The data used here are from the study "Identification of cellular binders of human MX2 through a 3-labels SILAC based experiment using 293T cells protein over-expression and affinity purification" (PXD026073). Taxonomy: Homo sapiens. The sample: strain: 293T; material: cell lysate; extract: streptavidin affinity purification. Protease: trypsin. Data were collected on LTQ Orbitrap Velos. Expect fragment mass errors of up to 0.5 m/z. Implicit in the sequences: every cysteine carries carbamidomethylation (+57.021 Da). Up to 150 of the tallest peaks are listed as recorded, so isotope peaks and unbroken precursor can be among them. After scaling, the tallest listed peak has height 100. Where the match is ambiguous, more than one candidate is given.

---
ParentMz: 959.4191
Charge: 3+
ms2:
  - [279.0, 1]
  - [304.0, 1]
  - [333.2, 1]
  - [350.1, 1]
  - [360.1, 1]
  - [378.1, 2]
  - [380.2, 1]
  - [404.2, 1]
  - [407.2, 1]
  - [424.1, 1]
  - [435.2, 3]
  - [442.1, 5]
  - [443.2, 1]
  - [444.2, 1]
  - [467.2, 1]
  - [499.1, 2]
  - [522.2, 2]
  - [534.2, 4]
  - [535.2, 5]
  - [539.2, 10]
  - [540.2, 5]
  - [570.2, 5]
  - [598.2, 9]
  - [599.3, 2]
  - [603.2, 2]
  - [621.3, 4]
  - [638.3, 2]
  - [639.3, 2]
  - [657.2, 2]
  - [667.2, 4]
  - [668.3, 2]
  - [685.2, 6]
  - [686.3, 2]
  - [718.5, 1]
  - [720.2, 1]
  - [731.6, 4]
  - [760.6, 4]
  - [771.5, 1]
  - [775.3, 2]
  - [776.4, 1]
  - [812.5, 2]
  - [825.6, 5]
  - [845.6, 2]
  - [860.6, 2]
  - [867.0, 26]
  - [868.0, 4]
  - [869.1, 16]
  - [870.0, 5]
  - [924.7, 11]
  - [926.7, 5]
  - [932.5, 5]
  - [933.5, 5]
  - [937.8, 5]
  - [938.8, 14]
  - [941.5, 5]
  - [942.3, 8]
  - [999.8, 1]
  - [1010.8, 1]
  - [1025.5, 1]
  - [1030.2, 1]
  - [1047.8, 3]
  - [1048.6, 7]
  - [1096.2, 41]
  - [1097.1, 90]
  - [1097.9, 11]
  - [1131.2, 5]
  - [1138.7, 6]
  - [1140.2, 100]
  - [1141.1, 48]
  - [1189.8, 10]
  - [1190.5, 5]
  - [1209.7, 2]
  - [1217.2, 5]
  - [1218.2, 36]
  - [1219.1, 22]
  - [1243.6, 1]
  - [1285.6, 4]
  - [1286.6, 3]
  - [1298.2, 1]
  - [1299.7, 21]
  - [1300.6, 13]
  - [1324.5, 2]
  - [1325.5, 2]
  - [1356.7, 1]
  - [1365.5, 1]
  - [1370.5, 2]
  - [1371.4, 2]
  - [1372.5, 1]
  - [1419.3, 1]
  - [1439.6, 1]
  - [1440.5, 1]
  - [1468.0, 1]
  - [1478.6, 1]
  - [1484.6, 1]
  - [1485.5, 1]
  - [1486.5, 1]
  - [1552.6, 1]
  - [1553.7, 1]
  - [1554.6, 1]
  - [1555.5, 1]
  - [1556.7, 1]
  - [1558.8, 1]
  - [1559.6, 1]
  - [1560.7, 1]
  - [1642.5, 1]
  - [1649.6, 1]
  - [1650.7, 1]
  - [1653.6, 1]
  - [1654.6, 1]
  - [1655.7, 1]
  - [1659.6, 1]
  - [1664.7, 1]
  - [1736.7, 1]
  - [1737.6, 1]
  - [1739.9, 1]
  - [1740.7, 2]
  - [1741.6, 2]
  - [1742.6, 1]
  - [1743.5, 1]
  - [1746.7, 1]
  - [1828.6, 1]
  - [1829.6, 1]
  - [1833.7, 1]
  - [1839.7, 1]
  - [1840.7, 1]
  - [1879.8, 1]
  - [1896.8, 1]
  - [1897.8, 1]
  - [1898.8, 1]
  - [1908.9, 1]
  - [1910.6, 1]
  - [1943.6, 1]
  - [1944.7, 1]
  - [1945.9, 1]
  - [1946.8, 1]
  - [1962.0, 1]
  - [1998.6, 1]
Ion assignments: y4 = 539.2 | y5 +V = 638.3 | y8 +SAH = 933.5 | y14^2 = 825.6 | y15^2 +S = 869.1 | y16^2 +D = 926.7 | y18^2 +WG = 1047.8 | y19^2 +P = 1096.2 | y20^2 +S = 1140.2 | y20^3 = 760.6 | y21^2 +V = 1189.8 | y23^2 +YG = 1299.7 | y23^3 = 867.0 | b4 = 499.1 | b5 +V = 598.2 | b6 +S = 685.2 | y5-NH3 = 621.3 | y20-H2O^2 = 1131.2 | b6-H2O = 667.2 | a5 = 570.2 | y22^2 or b22^2 = 1218.2 | b5 iso1 = 599.3 | b6-H2O iso1 = 668.3 | b6 iso1 = 686.3
Hits: {"M[Oxidation]MYGVSPWGDSPIDFEDSAHVPCPR[Label:13C(6)15N(4)]": "55%", "MM[Oxidation]YGVSPWGDSPIDFEDSAHVPCPR[Label:13C(6)15N(4)]": "40%"}
From protein: Acetyl-CoA carboxylase 1 (ACACA, Q13085)
Protein positions: 478-502
Organism: Homo sapiens